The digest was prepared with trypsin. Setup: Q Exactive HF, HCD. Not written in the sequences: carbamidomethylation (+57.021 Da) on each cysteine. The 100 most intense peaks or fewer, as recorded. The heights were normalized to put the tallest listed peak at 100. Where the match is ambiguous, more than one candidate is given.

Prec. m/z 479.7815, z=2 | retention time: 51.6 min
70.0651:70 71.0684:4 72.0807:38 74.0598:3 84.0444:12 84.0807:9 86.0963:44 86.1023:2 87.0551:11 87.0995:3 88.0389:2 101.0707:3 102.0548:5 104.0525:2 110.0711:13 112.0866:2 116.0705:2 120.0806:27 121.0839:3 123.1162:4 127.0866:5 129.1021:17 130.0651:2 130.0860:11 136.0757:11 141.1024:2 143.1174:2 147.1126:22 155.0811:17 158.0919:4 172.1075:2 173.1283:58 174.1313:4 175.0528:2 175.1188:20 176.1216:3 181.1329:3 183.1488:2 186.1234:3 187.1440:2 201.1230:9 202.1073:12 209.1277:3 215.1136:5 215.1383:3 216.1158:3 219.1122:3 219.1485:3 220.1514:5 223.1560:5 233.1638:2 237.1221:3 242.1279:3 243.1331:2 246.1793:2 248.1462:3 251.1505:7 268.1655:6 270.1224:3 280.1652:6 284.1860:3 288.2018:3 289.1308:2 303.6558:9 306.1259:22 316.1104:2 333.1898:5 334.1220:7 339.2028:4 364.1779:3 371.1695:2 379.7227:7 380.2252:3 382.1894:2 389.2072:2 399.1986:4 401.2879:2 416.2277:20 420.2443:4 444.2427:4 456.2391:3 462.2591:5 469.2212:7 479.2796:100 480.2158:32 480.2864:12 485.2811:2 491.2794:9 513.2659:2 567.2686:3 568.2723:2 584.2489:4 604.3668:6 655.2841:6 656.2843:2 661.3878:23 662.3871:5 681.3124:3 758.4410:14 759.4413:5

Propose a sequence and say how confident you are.
#1 SLPGLASSVK (prob. 99%)

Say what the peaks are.
- 147.1126: y1
- 246.1793: y2
- 420.2443: y4
- 491.2794: y5
- 604.3668: y6
- 661.3878: y7
- 758.4410: y8
- 379.7227: y8^2+
- 201.1230: b2
- 129.1021: y1-H2O
- 130.0860: y1-NH3
- 280.1652: b3-H2O
- 173.1283: a2
- 127.0866: internal PG-CO
- 155.0811: internal PG
- 268.1655: internal LPG
- 339.2028: internal PGLA
- 513.2659: internal PGLASS
- 70.0651: immonium P
- 72.0807: immonium V
- 84.0807: immonium K-NH3
- 86.0963: immonium L/I
- 71.0684: immonium P M+1
- 87.0995: immonium L/I M+1
- 174.1313: a2 M+1
- 380.2252: y8^2+ M+1
- 662.3871: y7 M+1
- 759.4413: y8 M+1
Probably co-isolated: HIMGQNVADYMR, 3+, precursor 478.89. Ions: y1 175.1188, b2 251.1505, b3 382.1894, y3 469.2212, b5 567.2686, y4 584.2489, y5 655.2841, b6 681.3124